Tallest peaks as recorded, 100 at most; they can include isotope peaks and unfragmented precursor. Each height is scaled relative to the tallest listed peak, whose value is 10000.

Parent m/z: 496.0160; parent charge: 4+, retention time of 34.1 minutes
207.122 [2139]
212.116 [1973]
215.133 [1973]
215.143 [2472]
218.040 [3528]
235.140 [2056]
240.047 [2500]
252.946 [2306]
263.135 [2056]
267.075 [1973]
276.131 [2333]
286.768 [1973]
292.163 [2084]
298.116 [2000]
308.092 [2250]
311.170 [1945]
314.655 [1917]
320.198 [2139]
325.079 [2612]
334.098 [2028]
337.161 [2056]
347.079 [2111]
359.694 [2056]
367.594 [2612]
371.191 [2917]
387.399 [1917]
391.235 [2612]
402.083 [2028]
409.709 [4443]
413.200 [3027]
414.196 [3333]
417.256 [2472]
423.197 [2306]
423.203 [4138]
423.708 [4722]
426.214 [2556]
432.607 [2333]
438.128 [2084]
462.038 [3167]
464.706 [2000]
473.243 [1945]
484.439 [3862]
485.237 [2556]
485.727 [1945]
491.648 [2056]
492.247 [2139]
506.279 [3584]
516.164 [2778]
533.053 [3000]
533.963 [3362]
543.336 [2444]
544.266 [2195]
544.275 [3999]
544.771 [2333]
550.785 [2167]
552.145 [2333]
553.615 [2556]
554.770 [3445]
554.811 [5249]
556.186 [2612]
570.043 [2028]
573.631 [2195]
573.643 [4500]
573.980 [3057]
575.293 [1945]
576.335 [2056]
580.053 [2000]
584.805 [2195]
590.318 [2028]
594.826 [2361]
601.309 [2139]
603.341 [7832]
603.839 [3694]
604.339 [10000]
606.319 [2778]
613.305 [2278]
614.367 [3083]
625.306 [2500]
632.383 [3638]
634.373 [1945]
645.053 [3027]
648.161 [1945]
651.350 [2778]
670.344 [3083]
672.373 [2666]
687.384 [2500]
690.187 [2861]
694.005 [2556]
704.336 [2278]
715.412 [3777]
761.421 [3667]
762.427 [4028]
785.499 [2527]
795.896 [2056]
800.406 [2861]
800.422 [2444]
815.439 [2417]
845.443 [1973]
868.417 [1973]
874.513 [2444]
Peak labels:
391.235: y_3
632.383: y_5
761.421: y_6
874.513: y_7
506.279: y_8++
554.811: y_9++
603.341: y_10++
573.643: y_14+++
263.135: b_2
492.247: b_4
795.896: b_13++
594.826: y_10-NH3++
800.422: y_13-H2O++
235.140: a_2
573.980: y_14+++ isotope
603.839: y_10++ isotope
Candidate: YVTQFHPPHIEIQMLK
P(correct): 0.99
Formula: C93H141N23O23S; Precursor error: +2.9 ppm; Backbone bonds with an ion: 9 of 15; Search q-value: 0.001; Protein match: Beta-2-microglobulin (B2m, P01887); Residues: 46-61; Protein's organism: Mus musculus; Measured neutral mass: 1980.035 Da; Stretches of unproven order: Y1-V2, T3-Q4, F5-H6, I12-Q13, M14-K16

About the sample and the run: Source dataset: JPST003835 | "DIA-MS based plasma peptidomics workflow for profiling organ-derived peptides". Organism: Mus musculus. Conditions of this sample: material: kidney; extract: endogenous peptide extract. Protease: none. Data acquired on timsTOF HT.